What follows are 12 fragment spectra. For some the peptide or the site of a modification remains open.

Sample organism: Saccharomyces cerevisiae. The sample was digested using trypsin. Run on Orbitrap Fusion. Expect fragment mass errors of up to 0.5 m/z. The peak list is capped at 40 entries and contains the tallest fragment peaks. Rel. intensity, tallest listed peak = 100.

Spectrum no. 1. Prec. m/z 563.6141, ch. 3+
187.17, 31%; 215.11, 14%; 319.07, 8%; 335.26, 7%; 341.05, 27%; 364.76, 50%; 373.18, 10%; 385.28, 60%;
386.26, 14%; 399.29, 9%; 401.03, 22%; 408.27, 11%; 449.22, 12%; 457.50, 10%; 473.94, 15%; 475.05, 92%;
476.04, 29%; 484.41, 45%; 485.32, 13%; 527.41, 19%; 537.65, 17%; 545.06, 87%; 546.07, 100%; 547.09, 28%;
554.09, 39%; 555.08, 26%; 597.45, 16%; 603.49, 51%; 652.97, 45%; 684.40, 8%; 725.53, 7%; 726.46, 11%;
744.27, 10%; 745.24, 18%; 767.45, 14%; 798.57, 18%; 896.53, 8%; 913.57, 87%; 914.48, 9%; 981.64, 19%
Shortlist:
* QAM[Oxidation]NETSE[Carbamidomethyl]QLVPIR - very low
* QAM[Oxidation]NE[Carbamidomethyl]TSEQLVPIR - very low
These differ only in where the modification sits.
Matched peaks (first sequence): y3 = 385.28, y4 = 484.41, y5 = 597.45, y6 = 725.53, y12++ = 745.24, b10++ = 603.49, b11++ = 652.97, b8-H2O++ = 473.94, a3 = 319.07, y3 isotope = 386.26, y4 isotope = 485.32

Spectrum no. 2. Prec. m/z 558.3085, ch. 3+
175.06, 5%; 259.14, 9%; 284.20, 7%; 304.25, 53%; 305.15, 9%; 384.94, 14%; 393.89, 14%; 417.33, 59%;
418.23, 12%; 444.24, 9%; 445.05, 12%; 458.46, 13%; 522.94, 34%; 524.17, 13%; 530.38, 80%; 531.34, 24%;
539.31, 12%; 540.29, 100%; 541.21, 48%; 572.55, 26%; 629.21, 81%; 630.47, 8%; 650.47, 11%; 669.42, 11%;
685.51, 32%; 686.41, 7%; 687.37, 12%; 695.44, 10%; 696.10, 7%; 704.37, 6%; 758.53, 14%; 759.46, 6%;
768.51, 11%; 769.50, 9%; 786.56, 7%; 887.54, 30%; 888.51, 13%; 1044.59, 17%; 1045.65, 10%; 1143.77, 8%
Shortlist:
* [Carbamidomethyl]-LITTNSVEEVILER - moderate
Matched peaks: y1 = 175.06, y2 = 304.25, y3 = 417.33, y4 = 530.38, y6 = 758.53, y7 = 887.54, y7++ = 444.24, y12++ = 695.44, b2 = 284.20, b6 = 687.37, b7 = 786.56, b7++ = 393.89, b8++ = 458.46, b9 = 1044.59, b9++ = 522.94, b10 = 1143.77, b10++ = 572.55, b11++ = 629.21, b12++ = 685.51, b6-H2O = 669.42, b7-H2O = 768.51, b7-H2O++ = 384.94, y3 isotope = 418.23, y4 isotope = 531.34, y6 isotope = 759.46, y7 isotope = 888.51, b9 isotope = 1045.65

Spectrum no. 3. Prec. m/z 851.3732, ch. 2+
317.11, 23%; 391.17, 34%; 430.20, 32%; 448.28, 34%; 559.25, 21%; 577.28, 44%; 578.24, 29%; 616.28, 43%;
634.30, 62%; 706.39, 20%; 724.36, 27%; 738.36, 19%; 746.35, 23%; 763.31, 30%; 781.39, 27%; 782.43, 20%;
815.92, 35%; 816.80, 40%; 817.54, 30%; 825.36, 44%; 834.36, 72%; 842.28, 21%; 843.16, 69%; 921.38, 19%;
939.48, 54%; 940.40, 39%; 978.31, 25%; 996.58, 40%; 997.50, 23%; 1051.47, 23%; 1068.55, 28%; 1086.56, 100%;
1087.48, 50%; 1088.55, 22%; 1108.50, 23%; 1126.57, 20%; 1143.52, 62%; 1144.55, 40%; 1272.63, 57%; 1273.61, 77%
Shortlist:
* NSDLE[Carbamidomethyl]FNTFWDEK - moderate
* NSDLEFNTFWD[Carbamidomethyl]EK - very low
These differ only in where the modification sits.
Matched peaks (first sequence): y3 = 391.17, y4 = 577.28, y5 = 724.36, y6 = 825.36, y7 = 939.48, y8 = 1086.56, y9 = 1272.63, b3 = 317.11, b4 = 430.20, b5 = 616.28, b6 = 763.31, b8 = 978.31, y4-H2O = 559.25, y5-H2O = 706.39, y7-H2O = 921.38, y8-H2O = 1068.55, b6-NH3 = 746.35, b9-NH3 = 1108.50, parent-H2O++ = 842.28, y7 isotope = 940.40, y8 isotope = 1087.48

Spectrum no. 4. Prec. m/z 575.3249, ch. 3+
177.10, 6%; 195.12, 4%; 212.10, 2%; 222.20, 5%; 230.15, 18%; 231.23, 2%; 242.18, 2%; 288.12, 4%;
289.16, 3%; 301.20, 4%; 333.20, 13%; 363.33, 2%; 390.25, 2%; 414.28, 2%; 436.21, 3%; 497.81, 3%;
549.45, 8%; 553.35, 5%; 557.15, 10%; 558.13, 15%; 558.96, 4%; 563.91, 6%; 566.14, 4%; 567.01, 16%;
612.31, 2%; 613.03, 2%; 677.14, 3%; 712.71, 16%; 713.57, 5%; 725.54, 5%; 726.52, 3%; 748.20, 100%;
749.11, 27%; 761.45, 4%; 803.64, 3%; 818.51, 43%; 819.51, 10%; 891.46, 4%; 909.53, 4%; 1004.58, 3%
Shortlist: none found

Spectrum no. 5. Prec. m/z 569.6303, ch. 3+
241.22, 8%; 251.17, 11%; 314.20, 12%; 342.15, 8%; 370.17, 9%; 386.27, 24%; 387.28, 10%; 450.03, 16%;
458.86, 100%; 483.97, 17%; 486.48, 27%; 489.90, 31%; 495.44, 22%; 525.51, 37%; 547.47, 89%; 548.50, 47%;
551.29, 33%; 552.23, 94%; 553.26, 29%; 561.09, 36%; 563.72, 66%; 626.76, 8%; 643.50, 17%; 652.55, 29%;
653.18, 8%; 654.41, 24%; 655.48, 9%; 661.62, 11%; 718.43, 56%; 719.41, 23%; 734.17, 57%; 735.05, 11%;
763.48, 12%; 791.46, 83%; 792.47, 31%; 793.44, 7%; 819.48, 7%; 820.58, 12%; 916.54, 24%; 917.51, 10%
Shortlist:
* [Formyl]-VIYHLHPTFANPNR - high
Matched peaks: y3 = 386.27, y6 = 718.43, y7 = 819.48, y8 = 916.54, y8++ = 458.86, y12++ = 734.17, y12+++ = 489.90, b2 = 241.22, b5 = 654.41, b6 = 791.46, b8++ = 495.44, b11++ = 661.62, y11-H2O++ = 643.50, b8-H2O++ = 486.48, a6 = 763.48, y11++ or b11-H2O++ = 652.55, parent-H2O+++ = 563.72, b5 isotope = 655.48, y6 isotope = 719.41, b6 isotope = 792.47, y8 isotope = 917.51

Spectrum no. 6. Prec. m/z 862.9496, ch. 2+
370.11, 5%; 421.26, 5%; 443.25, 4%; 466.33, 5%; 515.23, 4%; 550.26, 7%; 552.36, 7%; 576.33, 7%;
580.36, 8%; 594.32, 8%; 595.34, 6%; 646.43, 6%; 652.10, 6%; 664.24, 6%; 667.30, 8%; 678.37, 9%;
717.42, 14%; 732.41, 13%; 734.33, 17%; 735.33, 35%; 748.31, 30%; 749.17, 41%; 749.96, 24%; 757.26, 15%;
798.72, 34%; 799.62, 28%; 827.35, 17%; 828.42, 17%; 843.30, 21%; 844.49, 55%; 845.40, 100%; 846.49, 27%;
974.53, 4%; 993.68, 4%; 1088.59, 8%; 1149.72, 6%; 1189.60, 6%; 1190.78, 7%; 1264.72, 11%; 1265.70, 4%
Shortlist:
* LIATHTNLERDE[Carbamidomethyl]QK - low
* LIATHTNLERD[Carbamidomethyl]EQK - very low
These differ only in where the modification sits.
Matched peaks (first sequence): y4 = 576.33, y5 = 732.41, y7 = 974.53, y8 = 1088.59, y9 = 1189.60, b9 = 993.68, b10 = 1149.72, b11 = 1264.72, y3-H2O = 443.25, y6-H2O = 843.30, y6-NH3 = 844.49, b7-NH3 = 734.33, b11 isotope = 1265.70

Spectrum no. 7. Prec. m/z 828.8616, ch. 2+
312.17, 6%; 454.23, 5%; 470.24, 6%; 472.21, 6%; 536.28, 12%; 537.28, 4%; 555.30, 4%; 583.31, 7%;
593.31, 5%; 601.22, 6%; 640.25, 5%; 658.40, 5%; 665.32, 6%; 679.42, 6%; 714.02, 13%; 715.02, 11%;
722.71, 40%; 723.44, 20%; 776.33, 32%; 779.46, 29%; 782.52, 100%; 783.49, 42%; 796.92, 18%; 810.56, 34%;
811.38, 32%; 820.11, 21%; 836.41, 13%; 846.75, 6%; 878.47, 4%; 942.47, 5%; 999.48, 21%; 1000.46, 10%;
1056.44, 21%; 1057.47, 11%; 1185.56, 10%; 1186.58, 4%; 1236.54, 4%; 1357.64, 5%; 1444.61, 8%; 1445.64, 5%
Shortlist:
* VLSGDE[Carbamidomethyl]GYNEDM[Oxidation]VR - low
Matched peaks: y4 = 536.28, y5 = 665.32, y7 = 942.47, y8 = 999.48, y9 = 1185.56, y9++ = 593.31, y11 = 1357.64, y11++ = 679.42, y12 = 1444.61, y12++ = 722.71, b5 = 472.21, b6 = 658.40, b8 = 878.47, b11 = 1236.54, y12-H2O++ = 714.02, b5-H2O = 454.23, b6-H2O = 640.25, y6 or y13++ = 779.46, parent-H2O++ = 820.11, y4 isotope = 537.28, y8 isotope = 1000.46, y9 isotope = 1186.58, y12 isotope = 1445.64

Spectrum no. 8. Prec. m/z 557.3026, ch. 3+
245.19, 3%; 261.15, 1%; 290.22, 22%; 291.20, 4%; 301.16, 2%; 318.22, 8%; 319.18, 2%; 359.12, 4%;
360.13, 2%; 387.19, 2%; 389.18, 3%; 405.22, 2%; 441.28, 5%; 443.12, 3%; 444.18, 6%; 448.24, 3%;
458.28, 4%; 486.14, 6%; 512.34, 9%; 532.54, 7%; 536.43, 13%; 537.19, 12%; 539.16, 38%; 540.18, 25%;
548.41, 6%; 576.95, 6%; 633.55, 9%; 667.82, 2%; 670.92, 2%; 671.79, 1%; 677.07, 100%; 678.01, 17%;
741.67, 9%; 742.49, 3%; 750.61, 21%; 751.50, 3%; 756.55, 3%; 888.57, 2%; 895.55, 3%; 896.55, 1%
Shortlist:
* [Carbamidomethyl]-LFSLEKPNLNYFK - high
Matched peaks: y7 = 895.55, y7++ = 448.24, y8++ = 512.34, y9++ = 576.95, y10++ = 633.55, y11++ = 677.07, y12++ = 750.61, b2 = 318.22, b3 = 405.22, y12-H2O++ = 741.67, a2 = 290.22, y7 isotope = 896.55

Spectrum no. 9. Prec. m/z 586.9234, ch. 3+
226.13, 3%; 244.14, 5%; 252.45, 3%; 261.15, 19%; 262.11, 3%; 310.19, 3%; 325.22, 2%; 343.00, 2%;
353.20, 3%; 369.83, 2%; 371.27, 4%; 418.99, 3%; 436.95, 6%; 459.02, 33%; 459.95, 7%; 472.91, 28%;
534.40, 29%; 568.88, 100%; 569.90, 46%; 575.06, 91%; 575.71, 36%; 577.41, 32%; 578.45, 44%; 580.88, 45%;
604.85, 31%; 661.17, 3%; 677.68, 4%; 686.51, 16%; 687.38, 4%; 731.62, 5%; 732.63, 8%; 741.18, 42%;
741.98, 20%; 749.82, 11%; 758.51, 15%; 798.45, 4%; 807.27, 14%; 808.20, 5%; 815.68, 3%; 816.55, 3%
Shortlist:
* QDGSYTYHSTN[Deamidated]KDNK - moderate
* QDGSYTYHSTNKDN[Deamidated]K - very low
These differ only in where the modification sits.
Matched peaks (first sequence): y2 = 261.15, y8++ = 472.91, y10++ = 604.85, y11++ = 686.51, y13++ = 758.51, b13++ = 749.82, b2-H2O = 226.13, y7 or b14++ = 807.27, parent-H2O+++ = 580.88

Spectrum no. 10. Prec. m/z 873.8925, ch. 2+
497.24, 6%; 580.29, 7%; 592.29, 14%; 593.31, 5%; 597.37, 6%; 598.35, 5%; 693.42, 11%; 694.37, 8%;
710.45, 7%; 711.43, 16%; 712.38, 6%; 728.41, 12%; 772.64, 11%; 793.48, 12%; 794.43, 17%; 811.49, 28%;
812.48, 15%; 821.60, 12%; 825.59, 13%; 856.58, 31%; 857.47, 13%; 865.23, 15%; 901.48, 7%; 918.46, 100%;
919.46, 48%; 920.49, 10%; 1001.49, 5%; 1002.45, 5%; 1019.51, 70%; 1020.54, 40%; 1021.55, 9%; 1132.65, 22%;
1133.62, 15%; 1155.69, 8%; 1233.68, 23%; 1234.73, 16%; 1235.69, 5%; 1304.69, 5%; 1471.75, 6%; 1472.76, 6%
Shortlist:
* VN[Deamidated]NNATLTPNDSNDEK - low
* VNN[Deamidated]NATLTPNDSNDEK - low
These differ only in where the modification sits.
Matched peaks (first sequence): y5 = 592.29, y7 = 821.60, y8 = 918.46, y9 = 1019.51, y10 = 1132.65, y11 = 1233.68, y12 = 1304.69, b7 = 728.41, b11 = 1155.69, b14 = 1471.75, y8-NH3 = 901.48, y9-H2O = 1001.49, y9-NH3 = 1002.45, b5-NH3 = 497.24, b6-H2O = 597.37, b7-H2O = 710.45, b7-NH3 = 711.43, b8-H2O = 811.49, parent-H2O++ = 865.23, y5 isotope = 593.31, b7-NH3 isotope = 712.38, y8 isotope = 919.46, y9 isotope = 1020.54, y10 isotope = 1133.62, y11 isotope = 1234.73, b14 isotope = 1472.76

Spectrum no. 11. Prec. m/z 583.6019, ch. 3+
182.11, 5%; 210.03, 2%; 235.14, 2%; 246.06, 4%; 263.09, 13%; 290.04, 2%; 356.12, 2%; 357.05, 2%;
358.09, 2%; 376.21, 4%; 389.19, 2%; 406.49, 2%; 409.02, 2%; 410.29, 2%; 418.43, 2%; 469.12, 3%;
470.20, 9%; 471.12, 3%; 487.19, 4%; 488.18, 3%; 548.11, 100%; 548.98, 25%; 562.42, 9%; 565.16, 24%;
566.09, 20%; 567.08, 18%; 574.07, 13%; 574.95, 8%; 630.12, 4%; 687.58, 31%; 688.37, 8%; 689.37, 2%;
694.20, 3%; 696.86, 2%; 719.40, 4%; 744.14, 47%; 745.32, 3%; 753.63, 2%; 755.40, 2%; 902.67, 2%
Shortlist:
* DM[Oxidation]IDAVFEQDSH[Carbamidomethyl]LR - very low
* DM[Oxidation]IDAVFEQD[Carbamidomethyl]SHLR - very low
* DM[Oxidation]IDAVFE[Carbamidomethyl]QDSHLR - very low
These differ only in where the modification sits.
Matched peaks (first sequence): y10++ = 630.12, y11++ = 687.58, y12++ = 744.14, b2 = 263.09, b3 = 376.21, b5 = 562.42, a2 = 235.14

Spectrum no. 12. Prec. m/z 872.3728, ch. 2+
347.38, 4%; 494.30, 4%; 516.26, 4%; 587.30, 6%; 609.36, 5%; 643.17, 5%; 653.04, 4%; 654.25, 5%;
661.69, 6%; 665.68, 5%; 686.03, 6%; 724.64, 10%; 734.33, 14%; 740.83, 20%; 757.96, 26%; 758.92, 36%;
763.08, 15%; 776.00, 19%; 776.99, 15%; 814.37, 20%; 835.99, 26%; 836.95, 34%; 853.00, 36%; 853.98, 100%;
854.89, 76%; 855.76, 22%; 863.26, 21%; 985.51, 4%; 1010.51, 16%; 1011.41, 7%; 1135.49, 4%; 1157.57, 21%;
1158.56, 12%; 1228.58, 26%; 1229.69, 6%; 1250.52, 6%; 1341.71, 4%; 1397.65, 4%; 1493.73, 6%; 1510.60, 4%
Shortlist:
* ADTDLAM[Oxidation]ND[Carbamidomethyl]DDFLSK - low
* ADTDLAM[Oxidation]NDD[Carbamidomethyl]DFLSK - very low
These differ only in where the modification sits.
Matched peaks (first sequence): y3 = 347.38, y4 = 494.30, y5 = 609.36, y8 = 1010.51, y9 = 1157.57, y10 = 1228.58, y11 = 1341.71, y14++ = 836.95, b5 = 516.26, b6 = 587.30, b7 = 734.33, b10 = 1135.49, b11 = 1250.52, b12 = 1397.65, b13 = 1510.60, b13-NH3 = 1493.73, parent-H2O++ = 863.26, y8 isotope = 1011.41, y9 isotope = 1158.56, y10 isotope = 1229.69